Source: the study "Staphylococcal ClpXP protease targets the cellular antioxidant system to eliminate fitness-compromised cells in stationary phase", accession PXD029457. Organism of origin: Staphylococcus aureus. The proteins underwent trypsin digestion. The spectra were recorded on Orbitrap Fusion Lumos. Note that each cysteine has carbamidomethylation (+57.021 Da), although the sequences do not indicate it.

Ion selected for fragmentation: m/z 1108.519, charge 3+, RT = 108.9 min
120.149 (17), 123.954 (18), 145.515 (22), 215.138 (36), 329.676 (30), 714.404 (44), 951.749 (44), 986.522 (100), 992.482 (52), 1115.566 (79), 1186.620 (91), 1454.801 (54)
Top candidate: ELDEM(ox)GADYIAVHTGYDLQAEGQSPLESLR
Chance of being right: 0.60
Assigned peaks:
215.138: a2
714.404: y6
986.522: y9
992.482: y18-17^2
1115.566: y10
1186.620: y11